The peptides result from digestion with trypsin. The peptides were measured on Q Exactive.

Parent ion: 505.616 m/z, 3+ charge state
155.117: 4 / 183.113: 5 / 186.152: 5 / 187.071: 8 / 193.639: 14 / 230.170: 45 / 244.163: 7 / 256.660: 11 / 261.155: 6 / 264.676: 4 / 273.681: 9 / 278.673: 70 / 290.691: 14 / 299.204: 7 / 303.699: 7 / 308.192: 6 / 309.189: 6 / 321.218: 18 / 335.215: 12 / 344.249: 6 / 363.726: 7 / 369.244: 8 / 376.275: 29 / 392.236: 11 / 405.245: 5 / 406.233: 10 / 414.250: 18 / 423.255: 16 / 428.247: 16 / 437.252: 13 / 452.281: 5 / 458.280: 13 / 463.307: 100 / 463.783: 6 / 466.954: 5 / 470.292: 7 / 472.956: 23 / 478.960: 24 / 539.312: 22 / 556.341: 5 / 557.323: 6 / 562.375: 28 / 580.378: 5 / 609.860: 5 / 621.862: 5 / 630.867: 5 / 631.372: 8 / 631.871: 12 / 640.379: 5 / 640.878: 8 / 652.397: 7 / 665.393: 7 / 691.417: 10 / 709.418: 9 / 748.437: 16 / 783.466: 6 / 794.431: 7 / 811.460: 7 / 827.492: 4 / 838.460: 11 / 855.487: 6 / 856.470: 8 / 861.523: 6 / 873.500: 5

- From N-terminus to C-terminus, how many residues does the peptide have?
  9 amino acid residues.

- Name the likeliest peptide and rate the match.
  (tmt)-RTS(ph)LGEVSK(tmt), probability 98%

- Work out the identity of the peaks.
  463.307 is y2, 278.673 is b3-H3PO4^2, 230.170 is tag ion, 376.275 is y1, 562.375 is y3, 472.956 is parent-H3PO4^3, 428.247 is b6-H3PO4^2, 748.437 is y5, 193.639 is b1^2, 335.215 is b4-H3PO4^2, 691.417 is y4, 187.071 is int. GE, 363.726 is b5-H3PO4^2, 244.163 is b2^2, 470.292 is b2-NH3, 855.487 is b6-H3PO4, 861.523 is y6, 556.341 is b3-H3PO4

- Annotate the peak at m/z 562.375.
  Ion y3 is the peak at m/z 562.375: the last 3 residues (VSK), charge 1+.

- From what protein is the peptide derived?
  Neurabin-1 (PPP1R9A, Q9ULJ8), residues 838 to 846.

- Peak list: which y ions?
  y1, y2, y3, y4, y5 and y6.

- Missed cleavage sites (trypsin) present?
  1, on the C-terminal side of R1.